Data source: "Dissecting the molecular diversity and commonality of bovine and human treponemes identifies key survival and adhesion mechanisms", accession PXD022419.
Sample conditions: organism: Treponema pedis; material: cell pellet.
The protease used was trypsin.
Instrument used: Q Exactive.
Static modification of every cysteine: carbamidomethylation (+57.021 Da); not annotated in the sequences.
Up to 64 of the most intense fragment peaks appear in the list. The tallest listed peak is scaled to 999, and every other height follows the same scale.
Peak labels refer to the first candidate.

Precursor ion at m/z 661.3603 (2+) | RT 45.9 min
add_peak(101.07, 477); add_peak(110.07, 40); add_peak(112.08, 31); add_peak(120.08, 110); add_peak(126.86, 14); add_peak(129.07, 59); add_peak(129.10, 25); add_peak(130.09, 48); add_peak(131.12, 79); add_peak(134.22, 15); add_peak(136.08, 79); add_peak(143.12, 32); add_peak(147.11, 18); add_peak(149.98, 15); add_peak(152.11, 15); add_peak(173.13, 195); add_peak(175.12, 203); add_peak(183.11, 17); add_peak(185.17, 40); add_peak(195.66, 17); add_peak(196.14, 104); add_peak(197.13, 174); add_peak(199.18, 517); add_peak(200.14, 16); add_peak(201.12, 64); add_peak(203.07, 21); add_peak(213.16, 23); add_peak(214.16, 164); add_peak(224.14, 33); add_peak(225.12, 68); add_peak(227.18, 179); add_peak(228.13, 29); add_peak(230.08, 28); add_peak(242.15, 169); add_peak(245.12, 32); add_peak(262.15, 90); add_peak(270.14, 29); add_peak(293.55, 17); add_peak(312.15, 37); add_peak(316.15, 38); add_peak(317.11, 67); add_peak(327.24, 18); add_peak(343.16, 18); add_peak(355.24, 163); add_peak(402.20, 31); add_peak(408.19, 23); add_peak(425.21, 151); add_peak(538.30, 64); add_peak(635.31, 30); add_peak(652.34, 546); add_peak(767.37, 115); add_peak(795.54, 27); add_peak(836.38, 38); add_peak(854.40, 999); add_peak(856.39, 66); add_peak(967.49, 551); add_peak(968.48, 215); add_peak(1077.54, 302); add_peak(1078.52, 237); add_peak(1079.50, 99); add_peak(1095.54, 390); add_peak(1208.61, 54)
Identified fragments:
175.12: y1 +R
262.15: y2 +S
425.21: y3 +Y
538.30: y4 +L
652.34: y5 +N
767.37: y6 +D
854.40: y7 +S
967.49: y8 +I
1095.54: y9 +Q
1208.61: y10 +L
227.18: b2 +IL
355.24: b3 +Q
245.12: y2-NH3
408.19: y3-NH3
635.31: y5-NH3
836.38: y7-H2O
1077.54: y9-H2O
1078.52: y9-NH3
199.18: a2
327.24: a3
173.13: int IS-CO
183.11: int IS-H2O
200.14: int NL-CO
201.12: int IS
203.07: int SD
214.16: int LQ-CO
228.13: int NL
230.08: int DN
242.15: int LQ
316.15: int ISD
317.11: int SDN
343.16: int DNL
136.08: imm. Y
Best match: ILQISDNLYSR, 99%
Mods: none
Precursor error: +1.7 ppm
Bond coverage: 10 of 10
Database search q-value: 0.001
Order not fixed by the main ion series: none